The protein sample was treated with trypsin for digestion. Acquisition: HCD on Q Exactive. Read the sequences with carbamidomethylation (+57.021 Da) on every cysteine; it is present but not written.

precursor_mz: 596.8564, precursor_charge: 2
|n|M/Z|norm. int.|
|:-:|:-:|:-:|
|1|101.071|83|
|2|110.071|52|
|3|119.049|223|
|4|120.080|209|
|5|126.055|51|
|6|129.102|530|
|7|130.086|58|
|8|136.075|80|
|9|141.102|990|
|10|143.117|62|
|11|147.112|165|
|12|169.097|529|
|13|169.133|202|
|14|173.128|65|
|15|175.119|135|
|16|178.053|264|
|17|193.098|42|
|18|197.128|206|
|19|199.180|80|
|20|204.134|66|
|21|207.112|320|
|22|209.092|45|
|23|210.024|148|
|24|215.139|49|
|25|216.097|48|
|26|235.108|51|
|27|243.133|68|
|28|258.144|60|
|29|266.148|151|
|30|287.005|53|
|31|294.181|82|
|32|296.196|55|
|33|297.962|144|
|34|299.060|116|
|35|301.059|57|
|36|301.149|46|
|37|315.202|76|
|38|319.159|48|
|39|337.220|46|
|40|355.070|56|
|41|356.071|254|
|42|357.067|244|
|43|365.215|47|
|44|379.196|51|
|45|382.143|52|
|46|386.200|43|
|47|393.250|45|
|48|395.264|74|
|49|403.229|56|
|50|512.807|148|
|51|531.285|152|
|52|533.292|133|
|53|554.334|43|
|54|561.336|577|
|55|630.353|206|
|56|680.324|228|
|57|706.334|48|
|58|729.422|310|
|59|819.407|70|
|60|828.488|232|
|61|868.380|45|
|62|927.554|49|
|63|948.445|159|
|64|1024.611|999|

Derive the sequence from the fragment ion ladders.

Precursor: m/z 596.8564; charge: 2+; neutral mass: 1191.698 Da.

y ladder (C-terminus first), start = water + proton (19.018):
y1 147.112: +128.094 = K
y3 403.229: +256.117 = perhaps Q + Q
y4 531.285: +128.056 = Q
y5 630.353: +99.068 = V
y6 729.422: +99.069 = V
y7 828.488: +99.066 = V
y8 927.554: +99.066 = V
y9 1024.611: +97.057 = P
MH+ - last y ion: 168.09 = perhaps A + P (order unknown)

The b ions, taken from the N-terminus, build up from a proton (1.007):
b2 169.097: +168.090 = perhaps A + P (order unknown)
b3 266.148: +97.051 = P
b4 365.215: +99.067 = V

Reading, N- to C-terminus: {168.090}PVVVVQ{256.117}K (unresolved stretches are given as masses).

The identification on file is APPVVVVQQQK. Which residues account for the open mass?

Gap 168.090 -> AP (168.090)
Gap 256.117 -> QQ (256.117)
The peptide's calculated mass is 1191.698 Da.

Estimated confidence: firm, 99%
Fragment annotation: immonium Q = 101.071, y1-H2O = 129.102, y1-NH3 = 130.086, a2 = 141.102, y1 = 147.112, b2 = 169.097, int PV-CO = 169.133, int PV = 197.128, y2-NH3 = 258.144, b3 = 266.148, int PPV = 294.181, int PVV = 296.196, a4 = 337.220, b4 = 365.215, y3-NH3 = 386.200, int PPVV = 393.250, int PVVV = 395.264, y3 = 403.229, y9(2+) = 512.807, y4 = 531.285, y10(2+) = 561.336, y5 = 630.353, y6 = 729.422, y7 = 828.488, y8 = 927.554, y9 = 1024.611